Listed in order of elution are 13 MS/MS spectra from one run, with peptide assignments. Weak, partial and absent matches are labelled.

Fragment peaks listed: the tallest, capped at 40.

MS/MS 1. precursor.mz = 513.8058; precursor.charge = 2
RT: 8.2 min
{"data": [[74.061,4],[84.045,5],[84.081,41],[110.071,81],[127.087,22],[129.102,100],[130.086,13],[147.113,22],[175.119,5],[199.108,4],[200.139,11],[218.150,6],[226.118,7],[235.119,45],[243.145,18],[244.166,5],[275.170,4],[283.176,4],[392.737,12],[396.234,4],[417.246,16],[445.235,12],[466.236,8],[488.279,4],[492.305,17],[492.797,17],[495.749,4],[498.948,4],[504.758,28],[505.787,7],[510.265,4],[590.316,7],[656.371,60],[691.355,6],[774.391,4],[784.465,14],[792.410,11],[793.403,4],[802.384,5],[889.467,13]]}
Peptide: (+43.01)-AKKPAAAAGAK
Est. probability: 99%
Lower-ranked matches: none
Intensity explained: 50%
Species: Homo sapiens
Neutral mass: 1025.597 Da
Residues whose order the peaks leave open: A1-K2, P4-A5
Identified fragments:
ion	m/z
y1	147.113
y2	218.150
y3	275.170
y5	417.246
y6	488.279
y8	656.371
y9	784.465
y9^2	392.737
b2	243.145
y1-H2O	129.102
y1-NH3	130.086
y2-H2O	200.139
b2-NH3	226.118
b9-H2O^2	396.234
K-NH3 immonium	84.081

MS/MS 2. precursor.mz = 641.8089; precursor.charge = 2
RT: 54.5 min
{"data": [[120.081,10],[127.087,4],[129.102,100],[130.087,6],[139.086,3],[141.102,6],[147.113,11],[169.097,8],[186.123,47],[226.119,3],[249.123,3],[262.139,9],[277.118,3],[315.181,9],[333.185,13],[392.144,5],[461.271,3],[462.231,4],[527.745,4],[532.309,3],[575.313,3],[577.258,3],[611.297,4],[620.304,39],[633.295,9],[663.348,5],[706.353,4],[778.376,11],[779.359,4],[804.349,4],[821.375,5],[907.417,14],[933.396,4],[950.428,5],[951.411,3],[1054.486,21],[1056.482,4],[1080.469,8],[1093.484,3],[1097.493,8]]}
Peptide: (+43.01)-GKFEDMAKADK
Est. probability: 65%
Lower-ranked matches: GKFEDMAK(+43.01)ADK 30%
Neutral mass: 1281.603 Da
Identified fragments, assuming the first:
ion	m/z
y1	147.113
y2	262.139
y4	461.271
y5	532.309
y6	663.348
y7	778.376
y8	907.417
y9	1054.486
y9^2	527.745
y1-H2O	129.102
y1-NH3	130.087
precursor-NH3^2	633.295
internal-FED	392.144
F immonium	120.081

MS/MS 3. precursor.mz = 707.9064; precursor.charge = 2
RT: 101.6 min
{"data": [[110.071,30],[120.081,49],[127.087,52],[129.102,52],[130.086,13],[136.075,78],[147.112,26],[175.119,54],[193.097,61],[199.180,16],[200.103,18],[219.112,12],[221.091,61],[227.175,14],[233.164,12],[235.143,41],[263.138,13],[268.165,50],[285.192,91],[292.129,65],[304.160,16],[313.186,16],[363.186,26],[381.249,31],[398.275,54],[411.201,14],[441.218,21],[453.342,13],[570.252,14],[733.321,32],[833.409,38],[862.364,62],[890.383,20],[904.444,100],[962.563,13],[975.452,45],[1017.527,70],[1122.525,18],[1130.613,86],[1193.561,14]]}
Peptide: (+43.01)-LKLIANNTTVER
Est. probability: 99%
Lower-ranked matches: none
Intensity explained: 45%
Species: Homo sapiens
Neutral mass: 1413.798 Da
Residues whose order the peaks leave open: L1-K2, N6-V10
Identified fragments:
ion	m/z
y1	175.119
y2	304.160
y7	833.409
y8	904.444
y9	1017.527
y10	1130.613
b2	285.192
b3	398.275
b2-NH3	268.165
b3-NH3	381.249
a1	129.102
internal-LI-CO	199.180
internal-LI	227.175

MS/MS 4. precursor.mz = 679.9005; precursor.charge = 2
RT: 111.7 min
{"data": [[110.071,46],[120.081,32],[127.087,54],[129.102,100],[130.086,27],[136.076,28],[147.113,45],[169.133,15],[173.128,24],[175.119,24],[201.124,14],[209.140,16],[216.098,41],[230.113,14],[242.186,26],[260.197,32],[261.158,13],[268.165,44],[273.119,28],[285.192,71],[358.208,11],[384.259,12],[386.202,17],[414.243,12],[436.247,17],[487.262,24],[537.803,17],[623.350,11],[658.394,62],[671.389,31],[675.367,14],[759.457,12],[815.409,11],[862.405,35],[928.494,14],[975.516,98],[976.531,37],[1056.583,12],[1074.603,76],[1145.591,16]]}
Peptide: (+43.01)-LKVSELKEELK
Est. probability: 95%
Lower-ranked matches: none
Intensity explained: 41%
Species: Homo sapiens
Neutral mass: 1357.786 Da
Residues whose order the peaks leave open: L1-K2, S4-E5, L6-E9
Identified fragments:
ion	m/z
y1	147.113
y2	260.197
y6	759.457
y9	1074.603
y9^2	537.803
b2	285.192
b3	384.259
y1-NH3	130.086
y2-H2O	242.186
y9-H2O	1056.583
b2-NH3	268.165
a1	129.102
precursor-NH3^2	671.389

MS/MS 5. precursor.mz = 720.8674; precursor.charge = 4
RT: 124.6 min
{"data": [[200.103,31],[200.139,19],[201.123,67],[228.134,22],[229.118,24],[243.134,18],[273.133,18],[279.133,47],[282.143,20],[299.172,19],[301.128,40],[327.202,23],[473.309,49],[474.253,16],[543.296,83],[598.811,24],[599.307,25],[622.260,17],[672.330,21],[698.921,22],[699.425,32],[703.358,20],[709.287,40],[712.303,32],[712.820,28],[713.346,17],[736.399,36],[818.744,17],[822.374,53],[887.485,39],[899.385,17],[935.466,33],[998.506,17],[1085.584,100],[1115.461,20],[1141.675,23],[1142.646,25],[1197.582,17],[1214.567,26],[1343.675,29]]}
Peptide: EVAQQFTHAGQGGLIEEPTGDELPTKK
Est. probability: 60%
Lower-ranked matches: none
Neutral mass: 2879.440 Da
Identified fragments:
ion	m/z
y4	473.309
y8	887.485
y10	1085.584
y10^2	543.296
y12	1343.675
y12^2	672.330
b2	229.118
b11	1197.582
y11-H2O^2	598.811
y11-NH3^2	599.307
b3-H2O	282.143
a2	201.123
internal-AQ	200.103
internal-GGL	228.134
internal-IE	243.134
internal-VAQ	299.172
internal-PTK	327.202

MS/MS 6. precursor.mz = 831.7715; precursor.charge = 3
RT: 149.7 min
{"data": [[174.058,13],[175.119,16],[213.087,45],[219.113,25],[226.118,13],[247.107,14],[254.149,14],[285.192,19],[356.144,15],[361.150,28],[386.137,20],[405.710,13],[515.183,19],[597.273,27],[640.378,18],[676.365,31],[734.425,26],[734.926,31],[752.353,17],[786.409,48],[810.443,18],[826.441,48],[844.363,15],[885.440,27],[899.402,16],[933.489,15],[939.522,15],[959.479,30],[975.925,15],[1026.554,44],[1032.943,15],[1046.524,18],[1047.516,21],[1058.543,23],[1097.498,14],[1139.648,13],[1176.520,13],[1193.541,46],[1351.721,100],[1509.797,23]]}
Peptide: (+43.01)-IKGGADVSGGVSAPDISLGEGHLSVK
Est. probability: 90%
Lower-ranked matches: none
Intensity explained: 36%
Species: Homo sapiens
Neutral mass: 2492.293 Da
Residues whose order the peaks leave open: I1-K2, G3-G10, S12-A13, P14-D15, G19-E20, G21-K26
Identified fragments:
ion	m/z
y6	640.378
y8	826.441
y9	939.522
y10	1026.554
y11	1139.648
y13	1351.721
y13^2	676.365
y15	1509.797
b2	285.192
b10	885.440
b9-H2O^2	405.710

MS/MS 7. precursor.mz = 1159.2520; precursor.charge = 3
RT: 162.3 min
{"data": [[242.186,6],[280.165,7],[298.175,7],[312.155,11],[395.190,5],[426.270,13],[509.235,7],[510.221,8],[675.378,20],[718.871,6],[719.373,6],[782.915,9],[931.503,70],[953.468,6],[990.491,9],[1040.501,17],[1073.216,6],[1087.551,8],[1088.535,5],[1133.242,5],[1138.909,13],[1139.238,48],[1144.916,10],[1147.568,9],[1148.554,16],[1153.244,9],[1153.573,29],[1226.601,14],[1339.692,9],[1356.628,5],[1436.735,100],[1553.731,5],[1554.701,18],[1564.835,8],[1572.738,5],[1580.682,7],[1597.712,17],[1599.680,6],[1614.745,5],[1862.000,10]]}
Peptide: (+43.01)-QSPVDIDTHTAKYDPSLKPLSVSYDQATSLR
Est. probability: 60%
Lower-ranked matches: QSPVDIDTHTAK(+43.01)YDPSLKPLSVSYDQATSLR 30%
Species: Homo sapiens
Neutral mass: 3474.734 Da
Identified fragments, assuming the first:
ion	m/z
y6	675.378
y8	953.468
y9	1040.501
y11	1226.601
y12	1339.692
y13	1436.735
y13^2	718.871
y14	1564.835
y14^2	782.915
y17	1862.000
y17^2	931.503
y29^3	1073.216
b14	1614.745
b9-NH3^2	510.221
b14-NH3	1597.712
precursor-H2O^3	1153.244
precursor-NH3^3	1153.573
internal-LK	242.186
internal-PSL-H2O	280.165
internal-PSL	298.175
internal-PVD	312.155
internal-PSLK	426.270
y13^2 isotope	719.373

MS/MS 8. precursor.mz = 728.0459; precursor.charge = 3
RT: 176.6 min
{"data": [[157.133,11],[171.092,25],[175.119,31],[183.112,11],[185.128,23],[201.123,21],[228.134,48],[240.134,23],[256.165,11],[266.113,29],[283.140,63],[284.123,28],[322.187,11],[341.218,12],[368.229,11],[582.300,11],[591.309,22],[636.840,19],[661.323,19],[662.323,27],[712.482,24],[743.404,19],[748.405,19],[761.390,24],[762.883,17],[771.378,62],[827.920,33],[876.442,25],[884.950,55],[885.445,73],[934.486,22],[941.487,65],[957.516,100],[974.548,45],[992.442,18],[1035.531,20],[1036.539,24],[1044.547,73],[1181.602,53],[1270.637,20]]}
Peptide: (+43.01)-EKLNLSC(+57.02)IHSPVVNELMR
Est. probability: 99%
Lower-ranked matches: none
Intensity explained: 67%
Species: Homo sapiens
Neutral mass: 2181.116 Da
Residues whose order the peaks leave open: E1-K2, S6-I8, P11-V12, N14-M17
Identified fragments:
ion	m/z
y1	175.119
y5	662.323
y6	761.390
y8	957.516
y9	1044.547
y10	1181.602
y10^2	591.309
y13^2	771.378
y14^2	827.920
y15^2	884.950
y16^2	941.487
y10-H2O^2	582.300
y15-NH3^2	876.442
b2-H2O	283.140
b2-NH3	284.123
internal-LS-H2O	183.112
internal-LS	201.123
internal-LN	228.134
internal-LNL	341.218
y15^2 isotope	885.445

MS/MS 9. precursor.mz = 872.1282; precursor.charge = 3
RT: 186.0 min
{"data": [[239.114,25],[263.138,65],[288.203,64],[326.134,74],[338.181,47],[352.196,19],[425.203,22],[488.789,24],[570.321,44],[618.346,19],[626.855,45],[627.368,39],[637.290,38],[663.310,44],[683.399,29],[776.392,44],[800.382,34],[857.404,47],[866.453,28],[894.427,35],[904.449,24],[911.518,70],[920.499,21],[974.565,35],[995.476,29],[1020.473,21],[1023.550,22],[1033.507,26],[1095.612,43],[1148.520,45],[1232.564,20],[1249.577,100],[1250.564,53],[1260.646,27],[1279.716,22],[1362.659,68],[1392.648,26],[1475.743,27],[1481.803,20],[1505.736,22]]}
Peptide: RKPAPAQLNYLLTDEQIMEDLR
Est. probability: 90%
Lower-ranked matches: none
Intensity explained: 43%
Species: Homo sapiens
Neutral mass: 2613.363 Da
Residues whose order the peaks leave open: R1-N9, M18-D20, L21-R22
Identified fragments:
ion	m/z
y2	288.203
y5	663.310
y6	776.392
y7	904.449
y8	1033.507
y9	1148.520
y10	1249.577
y11	1362.659
y12	1475.743
b9^2	488.789
b10^2	570.321
b11^2	626.855
b12^2	683.399
y10-NH3	1232.564
b11-NH3^2	618.346
precursor-NH3^3	866.453

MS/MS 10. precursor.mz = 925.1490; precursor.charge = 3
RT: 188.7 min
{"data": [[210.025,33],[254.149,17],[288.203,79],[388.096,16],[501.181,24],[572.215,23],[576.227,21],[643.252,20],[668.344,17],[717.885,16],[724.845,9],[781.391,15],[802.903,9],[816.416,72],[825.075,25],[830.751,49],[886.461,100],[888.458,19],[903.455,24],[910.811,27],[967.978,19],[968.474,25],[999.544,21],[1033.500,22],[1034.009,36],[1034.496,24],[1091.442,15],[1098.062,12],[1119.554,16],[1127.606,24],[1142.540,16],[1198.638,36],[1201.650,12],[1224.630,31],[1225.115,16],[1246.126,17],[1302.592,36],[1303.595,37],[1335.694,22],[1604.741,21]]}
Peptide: (+43.01)-IGIPGVKMEGGGAEVHAQLPSLEGDLR
Est. probability: 90%
Lower-ranked matches: none
Intensity explained: 49%
Species: Homo sapiens
Neutral mass: 2772.425 Da
Residues whose order the peaks leave open: I1-I3, P4-K7, G10-E14, P20-D25, L26-R27
Identified fragments:
ion	m/z
y2	288.203
y8	886.461
y9	999.544
y10	1127.606
y11	1198.638
y12	1335.694
y12^2	668.344
y13^2	717.885
y18^2	903.455
y19^2	967.978
y20^2	1033.500
y24^3	816.416
internal-PGV	254.149
y19^2 isotope	968.474
y20^2 isotope	1034.009

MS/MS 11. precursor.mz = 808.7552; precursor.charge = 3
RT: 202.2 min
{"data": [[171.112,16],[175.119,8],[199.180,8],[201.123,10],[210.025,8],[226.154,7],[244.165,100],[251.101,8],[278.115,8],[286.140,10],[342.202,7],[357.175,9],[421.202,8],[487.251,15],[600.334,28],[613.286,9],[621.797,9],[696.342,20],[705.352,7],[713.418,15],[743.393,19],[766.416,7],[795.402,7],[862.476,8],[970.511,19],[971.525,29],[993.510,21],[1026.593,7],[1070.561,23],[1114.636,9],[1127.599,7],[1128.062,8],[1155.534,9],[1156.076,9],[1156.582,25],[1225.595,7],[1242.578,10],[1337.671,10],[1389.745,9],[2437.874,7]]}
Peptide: IGDYVQQ(+0.98)HGGVSLVEQLLQDPK
Est. probability: 45%
Lower-ranked matches: IGDYVQ(+0.98)QHGGVSLVEQLLQDPK 45%
Species: Homo sapiens
Neutral mass: 2423.244 Da
Identified fragments, assuming the first:
ion	m/z
y2	244.165
y4	487.251
y5	600.334
y6	713.418
y8	970.511
y21^2	1156.076
b2	171.112
b3	286.140
b11	1155.534
b12	1242.578
b12^2	621.797
y2-H2O	226.154
b12-NH3^2	613.286
b13-H2O	1337.671
internal-SL	201.123
internal-LVE	342.202
internal-VQQ(+0.98)	357.175

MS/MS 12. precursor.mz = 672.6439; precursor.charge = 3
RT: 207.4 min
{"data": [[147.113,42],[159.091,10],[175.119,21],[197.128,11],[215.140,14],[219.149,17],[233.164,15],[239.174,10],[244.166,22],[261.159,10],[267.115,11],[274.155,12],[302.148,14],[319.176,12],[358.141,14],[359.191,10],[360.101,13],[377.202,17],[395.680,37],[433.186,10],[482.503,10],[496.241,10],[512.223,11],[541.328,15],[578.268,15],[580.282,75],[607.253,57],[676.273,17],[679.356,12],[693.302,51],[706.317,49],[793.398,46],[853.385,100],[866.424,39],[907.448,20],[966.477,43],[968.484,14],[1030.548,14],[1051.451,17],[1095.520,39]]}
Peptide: (+43.01)-KFMQDPMEIFVDDETK
Est. probability: 99%
Lower-ranked matches: none
Intensity explained: 58%
Species: Homo sapiens
Neutral mass: 2014.910 Da
Residues whose order the peaks leave open: K1-F2, M3-Q4, E14-T15
Identified fragments:
ion	m/z
y1	147.113
y3	377.202
y5	607.253
y6	706.317
y7	853.385
y8	966.477
y9	1095.520
b2	319.176
b4	578.268
b5	693.302
b6^2	395.680
y3-H2O	359.191
b2-NH3	302.148
b3-NH3	433.186
b5-NH3	676.273
internal-IF-CO	233.164
internal-IF	261.159
internal-PME	358.141
internal-DDE	360.101

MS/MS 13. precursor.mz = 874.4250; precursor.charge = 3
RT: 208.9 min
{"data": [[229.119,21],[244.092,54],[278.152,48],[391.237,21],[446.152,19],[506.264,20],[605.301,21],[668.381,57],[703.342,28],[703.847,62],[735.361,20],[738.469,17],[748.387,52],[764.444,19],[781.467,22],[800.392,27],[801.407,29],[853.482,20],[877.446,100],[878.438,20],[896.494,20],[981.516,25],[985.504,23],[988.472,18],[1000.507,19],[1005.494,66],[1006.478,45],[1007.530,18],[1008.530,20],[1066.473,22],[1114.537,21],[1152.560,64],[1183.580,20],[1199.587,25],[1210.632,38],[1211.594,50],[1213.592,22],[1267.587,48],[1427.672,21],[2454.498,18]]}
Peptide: (+43.01)-KFVHLLDQSDQDFQEELDLMK
Est. probability: 99%
Lower-ranked matches: none
Intensity explained: 57%
Species: Homo sapiens
Neutral mass: 2620.253 Da
Residues whose order the peaks leave open: K1-L5, Q8-Q11, E16-L17, M20-K21
Identified fragments:
ion	m/z
y2	278.152
y3	391.237
y4	506.264
y6	748.387
y7	877.446
y8	1005.494
y9	1152.560
y10	1267.587
b5	668.381
b6	781.467
b7	896.494
b12^2	735.361
y8-NH3	988.472
b6-NH3	764.444
b8-NH3	1007.530
b10-NH3^2	605.301
internal-LD	229.119
internal-DQ	244.092
internal-DQSD	446.152
b8-NH3 isotope	1008.530

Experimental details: The sample material stems from Homo sapiens. Enzymatic digestion was performed using trypsin. Fragmented by HCD.